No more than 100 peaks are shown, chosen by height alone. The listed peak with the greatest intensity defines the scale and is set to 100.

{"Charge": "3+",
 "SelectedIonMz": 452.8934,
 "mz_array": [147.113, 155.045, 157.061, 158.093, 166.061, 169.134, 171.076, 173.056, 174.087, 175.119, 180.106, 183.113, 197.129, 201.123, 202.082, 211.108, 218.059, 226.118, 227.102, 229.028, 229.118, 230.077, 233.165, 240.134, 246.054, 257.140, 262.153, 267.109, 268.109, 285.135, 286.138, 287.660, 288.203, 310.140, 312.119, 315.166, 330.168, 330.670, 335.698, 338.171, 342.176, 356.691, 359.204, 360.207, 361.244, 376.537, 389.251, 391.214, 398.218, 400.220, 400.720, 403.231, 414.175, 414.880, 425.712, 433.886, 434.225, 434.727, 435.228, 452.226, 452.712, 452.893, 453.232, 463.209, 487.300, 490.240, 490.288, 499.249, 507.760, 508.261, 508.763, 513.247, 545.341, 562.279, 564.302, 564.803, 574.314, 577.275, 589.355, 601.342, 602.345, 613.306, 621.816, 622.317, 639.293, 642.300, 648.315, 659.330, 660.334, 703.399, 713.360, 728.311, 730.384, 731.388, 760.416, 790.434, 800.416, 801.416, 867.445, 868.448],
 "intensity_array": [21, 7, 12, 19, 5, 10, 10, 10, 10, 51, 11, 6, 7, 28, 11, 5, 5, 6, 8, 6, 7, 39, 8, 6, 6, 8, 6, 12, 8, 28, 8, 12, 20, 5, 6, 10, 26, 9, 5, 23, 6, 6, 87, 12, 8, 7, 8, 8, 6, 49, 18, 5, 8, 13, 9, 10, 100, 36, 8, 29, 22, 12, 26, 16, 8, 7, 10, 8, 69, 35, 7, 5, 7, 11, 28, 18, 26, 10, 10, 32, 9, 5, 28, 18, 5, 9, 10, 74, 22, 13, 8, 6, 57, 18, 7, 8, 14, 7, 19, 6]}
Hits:
* GGDLFHENKPSR | 99%
Modified residues: none; Chemical formula: C58H89N19O19; Matched intensity: 57%; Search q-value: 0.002; Protein: Double-strand break repair protein MRE11 (MRE11, P49959); Protein's organism: Homo sapiens; Precursor neutral mass: 1355.658 Da; Order not fixed by the main ion series: none
Peak labels:
- 434.225: y7++
- 359.204: y3
- 507.760: y8++
- 730.384: y6
- 175.119: y1
- 230.077: b3
- 434.727: y7++ isotope
- 508.261: y8++ isotope
- 601.342: y5
- 201.123: internal-DL-CO
- 564.302: y9++
- 285.135: internal-FH
- 621.816: y10++
- 158.093: y1-NH3
- 867.445: y7
- 622.317: y10++ isotope
- 564.803: y9++ isotope
- 731.388: y6 isotope
- 414.880: y10+++
- 452.893: p+++
- 267.109: internal-HE
- 360.207: y3 isotope
- 180.106: y3++
- 202.082: a3
- 433.886: y11+++
- 173.056: internal-GD
- 425.712: y7-NH3++
- 602.345: y5 isotope
- 487.300: y4
- 414.175: internal-FHE
- 286.138: internal-GDL
- 435.228: y7++ 2nd isotope
- 499.249: y8-NH3++
- 257.140: internal-FH-CO
- 713.360: y6-NH3
- 508.763: y8++ 2nd isotope
- 229.118: internal-DL
- 376.537: y9+++
- 868.448: y7 isotope
- 262.153: y2
- 342.176: y3-NH3
- 356.691: y6-H2O++
- 398.218: internal-LFH
- 613.306: y10-NH3++
- 513.247: internal-DLFH

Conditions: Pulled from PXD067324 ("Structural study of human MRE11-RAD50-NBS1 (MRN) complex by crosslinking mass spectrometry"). Species sampled: Homo sapiens. The sample: material: purified recombinant MRN complex with ATM and DNA; strain: Expi293F (expression host); treatment: BS3 crosslinking with 80 bp dsDNA, ATP and ATM; extract: in-gel trypsin digest. Protease: trypsin. MS used: Orbitrap Exploris 480. Where isotope peaks gave a fragment's charge, it was converted to its singly charged m/z.